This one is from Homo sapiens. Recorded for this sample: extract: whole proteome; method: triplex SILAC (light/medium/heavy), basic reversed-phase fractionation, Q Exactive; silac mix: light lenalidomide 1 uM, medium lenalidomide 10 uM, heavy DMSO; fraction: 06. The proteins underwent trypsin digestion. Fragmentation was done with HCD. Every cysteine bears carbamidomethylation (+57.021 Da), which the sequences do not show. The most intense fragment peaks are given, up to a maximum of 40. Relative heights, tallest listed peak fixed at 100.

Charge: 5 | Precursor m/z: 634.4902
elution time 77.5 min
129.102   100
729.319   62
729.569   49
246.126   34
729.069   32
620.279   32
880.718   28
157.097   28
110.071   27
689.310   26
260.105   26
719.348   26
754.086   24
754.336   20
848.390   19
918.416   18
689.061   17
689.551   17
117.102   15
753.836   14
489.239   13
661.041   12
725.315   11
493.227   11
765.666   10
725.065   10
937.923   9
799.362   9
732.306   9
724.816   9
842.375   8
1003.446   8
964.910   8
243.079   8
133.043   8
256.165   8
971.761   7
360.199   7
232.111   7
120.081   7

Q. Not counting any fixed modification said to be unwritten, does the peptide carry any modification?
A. None.

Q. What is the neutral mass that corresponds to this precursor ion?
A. It is 3167.415 Da, since (m/z − 1.00728) × 5 gives that value.

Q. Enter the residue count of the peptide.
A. Its length is 27 residues.

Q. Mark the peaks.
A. 360.199 -> y3 +QGR | 489.239 -> y4 +E | 620.279 -> y5 +M | 719.348 -> y6 +V | 848.390 -> y7 +E | 493.227 -> y8^2+ +H | 937.923 -> y16^2+ | 1003.446 -> y17^2+ +M | 799.362 -> y20^3+ +FDK | 842.375 -> y21^3+ +E | 880.718 -> y22^3+ +D | 918.416 -> y23^3+ +I | 971.761 -> y24^3+ +C | 157.097 -> b2 +GV | 256.165 -> b3 +V | 129.102 -> a2 | 232.111 -> int(VC-CO) | 260.105 -> int(VC) | 110.071 -> Imm-H | 120.081 -> Imm-F | 133.043 -> Imm-C(cam)

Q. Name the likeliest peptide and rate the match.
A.
1. GVVCIDEFDKMSDMDRTAIHEVMEQGR 0.99

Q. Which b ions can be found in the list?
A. b2 and b3.

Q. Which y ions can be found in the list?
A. y3, y4, y5, y6, y7, y8, y16, y17, y20, y21, y22, y23 and y24.

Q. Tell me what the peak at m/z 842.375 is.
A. The signal at m/z 842.375 is annotated y21^3+: the last 21 residues (EFDKMSDMDRTAIHEVMEQGR), charge 3+.

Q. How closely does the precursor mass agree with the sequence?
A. theoretical_mz=634.4902; error=+0.1 ppm.